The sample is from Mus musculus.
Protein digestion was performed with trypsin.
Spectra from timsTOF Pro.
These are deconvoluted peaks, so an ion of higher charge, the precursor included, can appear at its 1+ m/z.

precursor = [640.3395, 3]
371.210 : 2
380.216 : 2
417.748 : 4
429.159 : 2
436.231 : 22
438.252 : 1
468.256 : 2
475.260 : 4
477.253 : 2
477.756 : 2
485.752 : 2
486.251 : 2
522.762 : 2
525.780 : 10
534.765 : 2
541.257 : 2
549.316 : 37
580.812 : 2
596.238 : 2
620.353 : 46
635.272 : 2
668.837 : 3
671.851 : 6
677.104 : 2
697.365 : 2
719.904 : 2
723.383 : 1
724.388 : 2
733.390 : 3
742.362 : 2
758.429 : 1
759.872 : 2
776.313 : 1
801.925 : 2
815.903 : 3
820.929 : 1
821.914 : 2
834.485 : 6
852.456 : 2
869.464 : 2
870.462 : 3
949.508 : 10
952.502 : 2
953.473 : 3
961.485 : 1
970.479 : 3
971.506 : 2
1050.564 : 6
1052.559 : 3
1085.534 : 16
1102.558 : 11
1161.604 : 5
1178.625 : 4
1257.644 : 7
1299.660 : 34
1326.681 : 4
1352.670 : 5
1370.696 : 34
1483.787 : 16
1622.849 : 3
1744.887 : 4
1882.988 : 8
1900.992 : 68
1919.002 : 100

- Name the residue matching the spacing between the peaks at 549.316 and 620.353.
  The separation is 71.037, consistent with alanine (A) at residue mass 71.037.

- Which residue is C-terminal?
  Arginine, i.e. R.

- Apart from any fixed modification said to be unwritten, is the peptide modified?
  Reportable modification: yes; hydroxyisobutyrylation on K10.

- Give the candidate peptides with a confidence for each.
  IFHELTQTDK[+86.0368]ALFNR - 90%

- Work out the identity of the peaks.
  417.748: y6 2+, 436.231: y3, 475.260: y7 2+, 485.752: b8 2+, 486.251: b8 2+ isotope, 525.780: y8 2+, 549.316: y4, 580.812: y9-H2O 2+, 620.353: y5, 723.383: b6-H2O, 733.390: b12-H2O 2+, 820.929: y13-H2O 2+, 834.485: y6, 869.464: b7, 949.508: y7, 952.502: b8-H2O, 953.473: b8-NH3, 1050.564: y8, 1085.534: b9, 1161.604: y9-NH3, 1178.625: y9, 1299.660: b10, 1352.670: b11-H2O, 1370.696: b11, 1483.787: b12, 1744.887: b14, 1919.002: parent

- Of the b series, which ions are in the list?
  b7, b8, b9, b10, b11, b12 and b14.

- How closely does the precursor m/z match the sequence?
  By calculation the m/z is 640.3389, which means an error of +0.9 ppm.

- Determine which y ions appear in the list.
  y3, y4, y5, y6, y7, y8 and y9.

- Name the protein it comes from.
  C-1-tetrahydrofolate synthase, cytoplasmic (Mthfd1, Q922D8), residues 464 to 478.